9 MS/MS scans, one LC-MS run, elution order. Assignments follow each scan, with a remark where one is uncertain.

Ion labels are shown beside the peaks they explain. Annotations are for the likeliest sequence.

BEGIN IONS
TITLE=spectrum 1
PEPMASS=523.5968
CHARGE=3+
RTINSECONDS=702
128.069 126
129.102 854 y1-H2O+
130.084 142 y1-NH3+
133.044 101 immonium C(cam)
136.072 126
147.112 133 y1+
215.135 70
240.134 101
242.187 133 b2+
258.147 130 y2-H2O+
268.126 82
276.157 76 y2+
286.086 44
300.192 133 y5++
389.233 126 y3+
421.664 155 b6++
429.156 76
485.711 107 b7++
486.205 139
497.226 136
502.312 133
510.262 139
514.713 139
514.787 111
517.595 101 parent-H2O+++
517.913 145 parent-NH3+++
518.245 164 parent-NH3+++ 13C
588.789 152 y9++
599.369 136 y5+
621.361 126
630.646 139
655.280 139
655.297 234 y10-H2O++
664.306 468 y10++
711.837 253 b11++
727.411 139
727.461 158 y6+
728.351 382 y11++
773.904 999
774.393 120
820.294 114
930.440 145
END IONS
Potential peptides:
- LKEC[Carbamidomethyl]C[Carbamidomethyl]EKPLLEK, carrying a sodium ion in place of a proton (+21.982 Da) at an undetermined site: 0.90

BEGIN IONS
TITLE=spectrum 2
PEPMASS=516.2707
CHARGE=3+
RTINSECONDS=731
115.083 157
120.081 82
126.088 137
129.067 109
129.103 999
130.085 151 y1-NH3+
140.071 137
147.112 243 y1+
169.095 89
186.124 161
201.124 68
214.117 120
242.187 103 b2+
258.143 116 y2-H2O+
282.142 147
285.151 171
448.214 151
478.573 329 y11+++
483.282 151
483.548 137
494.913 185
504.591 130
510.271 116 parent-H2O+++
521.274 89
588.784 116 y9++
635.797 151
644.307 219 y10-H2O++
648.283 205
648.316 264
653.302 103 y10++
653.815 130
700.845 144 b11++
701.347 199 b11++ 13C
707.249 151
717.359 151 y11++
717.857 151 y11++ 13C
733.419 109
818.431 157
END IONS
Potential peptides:
- LKEC[Carbamidomethyl]C[Carbamidomethyl]EKPLLEK: 0.80

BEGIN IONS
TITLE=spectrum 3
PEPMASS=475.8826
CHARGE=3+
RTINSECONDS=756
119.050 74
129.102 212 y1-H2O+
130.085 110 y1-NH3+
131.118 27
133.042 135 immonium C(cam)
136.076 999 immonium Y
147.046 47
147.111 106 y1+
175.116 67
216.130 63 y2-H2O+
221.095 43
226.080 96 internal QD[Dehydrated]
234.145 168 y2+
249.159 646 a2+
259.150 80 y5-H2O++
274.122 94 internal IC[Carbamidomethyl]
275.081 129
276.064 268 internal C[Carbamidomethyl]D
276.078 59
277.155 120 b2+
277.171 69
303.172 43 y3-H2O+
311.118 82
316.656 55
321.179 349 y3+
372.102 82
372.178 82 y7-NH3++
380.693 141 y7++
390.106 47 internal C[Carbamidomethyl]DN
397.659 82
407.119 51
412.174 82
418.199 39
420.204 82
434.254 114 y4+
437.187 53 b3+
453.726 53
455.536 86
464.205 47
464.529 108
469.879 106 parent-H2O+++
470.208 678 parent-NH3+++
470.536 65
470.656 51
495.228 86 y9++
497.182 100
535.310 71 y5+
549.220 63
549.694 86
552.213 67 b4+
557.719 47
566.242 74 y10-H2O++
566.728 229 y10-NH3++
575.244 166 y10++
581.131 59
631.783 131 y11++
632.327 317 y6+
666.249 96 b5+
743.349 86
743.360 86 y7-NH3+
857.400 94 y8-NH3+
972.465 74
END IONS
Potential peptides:
- YIC[Carbamidomethyl]DNQD[Dehydrated]TISSK: 0.65
- YIC[Carbamidomethyl]DNQDT[Dehydrated]ISSK: 0.20

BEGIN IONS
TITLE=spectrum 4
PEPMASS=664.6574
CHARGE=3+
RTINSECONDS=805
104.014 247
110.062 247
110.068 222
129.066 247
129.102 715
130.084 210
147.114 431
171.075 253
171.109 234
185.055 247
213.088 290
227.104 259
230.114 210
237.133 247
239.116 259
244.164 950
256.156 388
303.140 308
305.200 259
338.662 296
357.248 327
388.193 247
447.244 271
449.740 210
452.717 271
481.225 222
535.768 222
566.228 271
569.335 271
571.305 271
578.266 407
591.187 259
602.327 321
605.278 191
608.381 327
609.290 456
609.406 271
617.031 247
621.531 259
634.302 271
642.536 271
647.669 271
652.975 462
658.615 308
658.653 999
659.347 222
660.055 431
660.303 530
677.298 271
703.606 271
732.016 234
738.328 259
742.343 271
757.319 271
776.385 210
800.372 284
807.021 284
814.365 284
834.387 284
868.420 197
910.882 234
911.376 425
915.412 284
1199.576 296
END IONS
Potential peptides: unknown

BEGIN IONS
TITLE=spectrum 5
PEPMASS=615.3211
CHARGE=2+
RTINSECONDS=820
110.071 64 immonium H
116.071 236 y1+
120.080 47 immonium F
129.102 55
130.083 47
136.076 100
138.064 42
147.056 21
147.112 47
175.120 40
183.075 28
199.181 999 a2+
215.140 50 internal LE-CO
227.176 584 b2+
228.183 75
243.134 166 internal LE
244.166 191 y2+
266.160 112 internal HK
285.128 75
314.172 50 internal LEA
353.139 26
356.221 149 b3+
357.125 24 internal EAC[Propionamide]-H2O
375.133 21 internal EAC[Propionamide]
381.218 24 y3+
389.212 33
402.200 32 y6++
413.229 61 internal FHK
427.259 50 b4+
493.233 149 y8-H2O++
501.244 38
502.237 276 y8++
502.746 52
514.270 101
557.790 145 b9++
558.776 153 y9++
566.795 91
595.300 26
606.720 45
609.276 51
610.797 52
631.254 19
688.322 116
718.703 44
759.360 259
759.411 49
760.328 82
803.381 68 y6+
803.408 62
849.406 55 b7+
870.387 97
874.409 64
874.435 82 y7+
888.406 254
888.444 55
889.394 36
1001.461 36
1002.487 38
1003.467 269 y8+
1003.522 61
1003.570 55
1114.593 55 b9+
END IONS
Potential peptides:
- LLEAC[Propionamide]TFHKP: 0.70

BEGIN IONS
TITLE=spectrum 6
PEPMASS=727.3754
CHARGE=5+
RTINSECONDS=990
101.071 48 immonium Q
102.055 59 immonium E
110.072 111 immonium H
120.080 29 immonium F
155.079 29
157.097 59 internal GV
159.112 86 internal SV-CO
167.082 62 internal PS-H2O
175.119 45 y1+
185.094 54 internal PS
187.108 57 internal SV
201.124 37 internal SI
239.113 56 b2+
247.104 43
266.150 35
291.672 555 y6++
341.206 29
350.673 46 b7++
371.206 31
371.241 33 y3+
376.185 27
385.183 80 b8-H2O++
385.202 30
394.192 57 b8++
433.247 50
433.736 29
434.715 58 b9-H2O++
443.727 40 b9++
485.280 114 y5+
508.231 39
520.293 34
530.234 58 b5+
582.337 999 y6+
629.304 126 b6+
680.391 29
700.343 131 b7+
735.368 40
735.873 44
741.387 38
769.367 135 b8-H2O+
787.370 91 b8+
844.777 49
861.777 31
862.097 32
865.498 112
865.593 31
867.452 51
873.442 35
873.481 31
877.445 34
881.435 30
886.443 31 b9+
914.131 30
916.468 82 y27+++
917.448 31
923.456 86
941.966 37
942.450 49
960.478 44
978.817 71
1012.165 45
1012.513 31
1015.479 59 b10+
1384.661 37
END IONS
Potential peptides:
- HTFSGVASVESSSGEAFH[Carbamidomethyl]VGKTPIVGQPSIPGGPVR: 0.15
- HTFSGVASVESSSGEAFHVGK[Carbamidomethyl]TPIVGQPSIPGGPVR: 0.10
- HTFSGVASVESSSGE[Carbamidomethyl]AFHVGKTPIVGQPSIPGGPVR: 0.05

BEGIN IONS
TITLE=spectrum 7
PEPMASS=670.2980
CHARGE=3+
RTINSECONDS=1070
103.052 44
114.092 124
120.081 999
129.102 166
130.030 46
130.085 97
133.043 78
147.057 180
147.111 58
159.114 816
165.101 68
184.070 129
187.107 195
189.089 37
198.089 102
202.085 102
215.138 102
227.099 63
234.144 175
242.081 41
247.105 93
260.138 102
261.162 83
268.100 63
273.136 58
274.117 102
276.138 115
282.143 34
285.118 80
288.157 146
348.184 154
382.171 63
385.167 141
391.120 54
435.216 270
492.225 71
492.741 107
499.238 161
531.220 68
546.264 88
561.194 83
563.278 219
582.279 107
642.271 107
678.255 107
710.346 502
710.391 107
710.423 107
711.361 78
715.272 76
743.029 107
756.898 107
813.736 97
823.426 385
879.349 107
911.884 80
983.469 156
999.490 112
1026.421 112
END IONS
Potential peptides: none found

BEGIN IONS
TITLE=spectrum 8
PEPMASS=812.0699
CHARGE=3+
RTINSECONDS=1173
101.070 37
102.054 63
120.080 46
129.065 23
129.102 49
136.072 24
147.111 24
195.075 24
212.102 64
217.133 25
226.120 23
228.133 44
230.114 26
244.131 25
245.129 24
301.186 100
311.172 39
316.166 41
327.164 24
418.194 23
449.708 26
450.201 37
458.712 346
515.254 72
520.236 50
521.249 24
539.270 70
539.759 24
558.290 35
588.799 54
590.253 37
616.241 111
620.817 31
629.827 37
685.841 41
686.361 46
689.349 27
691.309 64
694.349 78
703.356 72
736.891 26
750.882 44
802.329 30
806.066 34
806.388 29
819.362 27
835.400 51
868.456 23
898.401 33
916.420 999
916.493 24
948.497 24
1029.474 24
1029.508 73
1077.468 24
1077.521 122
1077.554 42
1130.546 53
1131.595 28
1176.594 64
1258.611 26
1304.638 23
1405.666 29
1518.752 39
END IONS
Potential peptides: no confident match

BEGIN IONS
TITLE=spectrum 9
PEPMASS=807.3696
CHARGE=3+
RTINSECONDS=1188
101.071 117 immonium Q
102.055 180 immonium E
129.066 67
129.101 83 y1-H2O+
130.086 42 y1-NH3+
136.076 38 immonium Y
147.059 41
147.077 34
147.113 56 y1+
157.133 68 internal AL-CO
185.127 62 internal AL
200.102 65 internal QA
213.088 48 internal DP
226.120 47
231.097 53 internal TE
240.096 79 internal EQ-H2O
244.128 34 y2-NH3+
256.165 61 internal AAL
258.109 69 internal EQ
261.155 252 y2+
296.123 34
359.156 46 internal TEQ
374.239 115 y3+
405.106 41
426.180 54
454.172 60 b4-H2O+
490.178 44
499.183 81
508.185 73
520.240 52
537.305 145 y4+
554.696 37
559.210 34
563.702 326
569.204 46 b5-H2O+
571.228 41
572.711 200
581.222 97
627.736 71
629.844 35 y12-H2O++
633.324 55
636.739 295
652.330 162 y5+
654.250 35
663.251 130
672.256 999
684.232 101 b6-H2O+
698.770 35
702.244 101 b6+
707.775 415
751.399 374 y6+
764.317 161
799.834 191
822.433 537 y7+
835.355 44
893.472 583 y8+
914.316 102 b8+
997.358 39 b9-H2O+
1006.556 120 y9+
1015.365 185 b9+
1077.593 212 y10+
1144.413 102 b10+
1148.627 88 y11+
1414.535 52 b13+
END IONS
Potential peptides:
- E[Methyl]PAC[Carbamidomethyl]DDPDTEQAALAAVDYINK: 0.75
- EPAC[Carbamidomethyl]D[Methyl]DPDTEQAALAAVDYINK: 0.10

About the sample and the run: Sample organism: Homo sapiens. Conditions of this sample: strain: SH-SY5Y; material: culture medium (secretome); treatment: none; medium: DMEM with 10% FBS; method: nanoLC ZenoTOF 7600 DDA. Peptides were produced with trypsin as the protease. Fragmented by HCD.